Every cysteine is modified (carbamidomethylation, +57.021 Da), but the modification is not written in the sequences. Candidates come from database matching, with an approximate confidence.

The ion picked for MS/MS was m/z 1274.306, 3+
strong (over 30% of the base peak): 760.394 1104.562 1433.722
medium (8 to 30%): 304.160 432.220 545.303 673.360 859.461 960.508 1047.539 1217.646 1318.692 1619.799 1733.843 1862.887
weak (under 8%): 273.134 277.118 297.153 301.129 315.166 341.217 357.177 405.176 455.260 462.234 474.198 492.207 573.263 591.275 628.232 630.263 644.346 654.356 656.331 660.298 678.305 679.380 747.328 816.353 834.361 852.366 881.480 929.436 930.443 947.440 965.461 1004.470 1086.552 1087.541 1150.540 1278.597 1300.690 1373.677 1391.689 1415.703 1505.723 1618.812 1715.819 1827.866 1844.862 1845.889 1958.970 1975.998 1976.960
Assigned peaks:
y2	304.160
y3	432.220
y4	545.303
y5	673.360
y6	760.394
y7	859.461
y8	960.508
y9	1047.539
y10	1104.562
y11	1217.646
y12	1318.692
y13	1433.722
y14	1619.799
y15	1733.843
y16	1862.887
b3	315.166
b4	462.234
b5	591.275
b6	678.305
b8	852.366
b9	965.461
b11	1150.540
b12	1278.597
b13	1391.689
b14	1505.723
b15	1618.812
y5-NH3	656.331
y10-H2O	1086.552
y10-NH3	1087.541
y12-H2O	1300.690
y13-H2O	1415.703
y16-H2O	1844.862
b3-H2O	297.153
b5-H2O	573.263
b6-H2O	660.298
b7-H2O	747.328
b8-H2O	834.361
b9-H2O	947.440
b10-H2O	1004.470
b13-H2O	1373.677
b16-NH3	1715.819
internal-NW-CO	273.134
internal-FE	277.118
internal-NW	301.129
internal-LNL	341.217
internal-LEN	357.177
internal-QFE	405.176
internal-LNLN	455.260
internal-SQFE	492.207
Proposed sequence: VSQFESSSLGQQLNLNLLENWDTLGSTVSQLQER (very high)
PTMs: none
Intensity explained: 91%
Bonds covered: 26 of 33
Precursor neutral mass: 3819.896 Da
Peptide ends: one end was not made by the enzyme

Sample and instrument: Peptides were generated by digestion with trypsin. The experiment used Q Exactive Plus as its mass spectrometer.